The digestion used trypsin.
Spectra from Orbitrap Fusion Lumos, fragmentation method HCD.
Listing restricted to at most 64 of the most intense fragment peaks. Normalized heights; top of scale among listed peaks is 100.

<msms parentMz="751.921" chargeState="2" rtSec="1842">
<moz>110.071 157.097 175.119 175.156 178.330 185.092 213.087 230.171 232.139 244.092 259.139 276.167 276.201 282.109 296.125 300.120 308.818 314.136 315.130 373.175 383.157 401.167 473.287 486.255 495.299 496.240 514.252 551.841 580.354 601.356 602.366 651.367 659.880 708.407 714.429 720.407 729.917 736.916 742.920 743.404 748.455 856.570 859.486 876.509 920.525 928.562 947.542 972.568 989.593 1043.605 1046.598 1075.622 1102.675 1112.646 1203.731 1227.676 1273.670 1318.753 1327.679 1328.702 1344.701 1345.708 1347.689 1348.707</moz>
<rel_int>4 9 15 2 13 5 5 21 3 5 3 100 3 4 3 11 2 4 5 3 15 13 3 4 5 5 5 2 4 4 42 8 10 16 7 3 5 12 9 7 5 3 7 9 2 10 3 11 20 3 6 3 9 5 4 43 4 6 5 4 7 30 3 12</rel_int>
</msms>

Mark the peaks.
175.119: y1; 276.167: y2; 748.455: y4; 876.509: y5; 989.593: y6; 495.299: y6²⁺; 1102.675: y7; 551.841: y7²⁺; 1203.731: y8; 602.366: y8²⁺; 1318.753: y9; 659.880: y9²⁺; 708.407: y10²⁺; 185.092: b2; 300.120: b3; 401.167: b4; 514.252: b5; 1112.646: b8; 1227.676: b9; 259.139: y2-NH3; 859.486: y5-NH3; 972.568: y6-NH3; 651.367: y9-NH3²⁺; 282.109: b3-H2O; 383.157: b4-H2O; 496.240: b5-H2O; 157.097: a2; 486.255: a5; 742.920: precursor-H2O²⁺; 743.404: precursor-NH3²⁺; 213.087: int(PD); 296.125: int(PDT-H2O); 314.136: int(PDT); 714.429: int(LQK[TMT6plex]D); 230.171: cleaved tag

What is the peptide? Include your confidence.
SPDTILQK[TMT6plex]DTR (confident)

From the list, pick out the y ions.
y1, y2, y4, y5, y6, y7, y8, y9 and y10.

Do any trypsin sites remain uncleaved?
1, located after K8.